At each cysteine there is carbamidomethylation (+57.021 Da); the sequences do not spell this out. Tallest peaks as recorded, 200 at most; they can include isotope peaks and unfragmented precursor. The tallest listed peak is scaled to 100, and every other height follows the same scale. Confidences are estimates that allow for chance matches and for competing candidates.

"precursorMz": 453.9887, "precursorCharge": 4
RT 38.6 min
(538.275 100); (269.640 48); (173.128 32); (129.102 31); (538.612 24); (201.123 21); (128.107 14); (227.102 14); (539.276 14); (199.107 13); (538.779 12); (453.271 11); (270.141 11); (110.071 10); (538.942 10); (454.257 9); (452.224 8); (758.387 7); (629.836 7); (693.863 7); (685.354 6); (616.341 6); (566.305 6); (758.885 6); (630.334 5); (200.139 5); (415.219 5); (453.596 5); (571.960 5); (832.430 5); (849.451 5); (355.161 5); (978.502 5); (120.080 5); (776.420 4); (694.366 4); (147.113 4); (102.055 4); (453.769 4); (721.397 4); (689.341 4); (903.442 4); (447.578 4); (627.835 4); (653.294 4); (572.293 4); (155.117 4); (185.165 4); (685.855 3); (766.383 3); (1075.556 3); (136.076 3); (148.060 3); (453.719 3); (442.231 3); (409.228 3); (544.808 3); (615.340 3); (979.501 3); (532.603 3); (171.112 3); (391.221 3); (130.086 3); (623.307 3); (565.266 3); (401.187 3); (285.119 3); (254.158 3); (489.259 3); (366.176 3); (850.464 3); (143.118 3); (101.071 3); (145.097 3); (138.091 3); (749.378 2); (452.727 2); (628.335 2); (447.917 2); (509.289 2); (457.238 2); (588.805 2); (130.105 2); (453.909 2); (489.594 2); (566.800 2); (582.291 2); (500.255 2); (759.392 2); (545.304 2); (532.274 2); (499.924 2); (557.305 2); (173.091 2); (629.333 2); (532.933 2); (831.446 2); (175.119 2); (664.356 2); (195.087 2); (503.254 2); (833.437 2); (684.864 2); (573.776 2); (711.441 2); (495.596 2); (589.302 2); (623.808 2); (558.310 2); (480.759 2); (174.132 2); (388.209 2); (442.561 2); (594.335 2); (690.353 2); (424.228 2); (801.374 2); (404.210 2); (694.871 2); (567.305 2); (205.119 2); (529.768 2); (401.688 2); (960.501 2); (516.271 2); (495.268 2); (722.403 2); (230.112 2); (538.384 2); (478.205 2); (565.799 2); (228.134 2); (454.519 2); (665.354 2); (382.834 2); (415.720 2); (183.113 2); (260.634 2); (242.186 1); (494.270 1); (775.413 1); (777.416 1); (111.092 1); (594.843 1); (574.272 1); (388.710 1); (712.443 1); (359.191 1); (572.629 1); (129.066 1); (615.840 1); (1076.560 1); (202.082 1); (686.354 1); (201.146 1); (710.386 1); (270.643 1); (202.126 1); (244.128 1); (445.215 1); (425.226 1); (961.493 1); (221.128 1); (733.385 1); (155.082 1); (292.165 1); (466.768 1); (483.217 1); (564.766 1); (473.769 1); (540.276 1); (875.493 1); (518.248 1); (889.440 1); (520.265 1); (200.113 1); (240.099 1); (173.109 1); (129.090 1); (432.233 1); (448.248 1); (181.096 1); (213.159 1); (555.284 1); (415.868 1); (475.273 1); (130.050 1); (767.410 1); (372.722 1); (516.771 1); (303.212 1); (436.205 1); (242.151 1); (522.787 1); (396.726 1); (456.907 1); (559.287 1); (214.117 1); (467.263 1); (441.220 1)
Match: VTPEQGAVKHIDPRHE
Posterior probability: 99%
Runners-up: nothing close
Modifications: none
Elemental formula: C78H125N25O25
Precursor mass error: -1.2 ppm
Matched intensity: 48%
Bonds covered: 13 of 15
Marked peaks: [(101.071, "Q immonium"), (102.055, "E immonium"), (110.071, "H immonium"), (129.066, "int GA"), (130.050, "y1-H2O"), (143.118, "int AV-CO"), (148.060, "y1"), (171.112, "int AV"), (173.128, "a2"), (174.132, "a2+i"), (181.096, "int TP-H2O"), (183.113, "b2-H2O"), (199.107, "int TP"), (200.113, "int TP+i"), (201.123, "b2"), (202.126, "b2+i"), (227.102, "int PE"), (228.134, "int GAV"), (254.158, "int PR"), (260.634, "y4-H2O(2+)"), (269.640, "y4(2+)"), (270.141, "y4(2+)+i"), (270.643, "y4(2+)+2i"), (285.119, "y2"), (355.161, "int PEQ"), (366.176, "int HID"), (391.221, "int PRH"), (441.220, "y3"), (452.224, "y7(2+)"), (452.727, "y7(2+)+i"), (483.217, "int PEQGA"), (494.270, "int KHID"), (516.271, "y8(2+)"), (516.771, "y8(2+)+i"), (520.265, "y4-H2O"), (538.275, "y4"), (571.960, "y15(3+)"), (572.293, "y15(3+)+i"), (572.629, "y15(3+)+2i"), (582.291, "int PEQGAV"), (629.836, "y11(2+)"), (630.334, "y11(2+)+i"), (653.294, "y5"), (684.864, "y12-H2O(2+)"), (685.354, "y12-NH3(2+)"), (685.855, "y12-NH3(2+)+i"), (686.354, "y12-NH3(2+)+2i"), (693.863, "y12(2+)"), (694.366, "y12(2+)+i"), (694.871, "y12(2+)+2i"), (749.378, "y13-H2O(2+)"), (758.387, "y13(2+)"), (758.885, "y13(2+)+i"), (759.392, "y13(2+)+2i"), (766.383, "y6"), (903.442, "y7")]

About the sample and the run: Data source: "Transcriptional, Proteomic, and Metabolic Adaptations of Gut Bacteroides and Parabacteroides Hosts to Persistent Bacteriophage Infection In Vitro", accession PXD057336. The peptides result from digestion with trypsin. Note that the data were acquired on Orbitrap Exploris 480 with HCD fragmentation.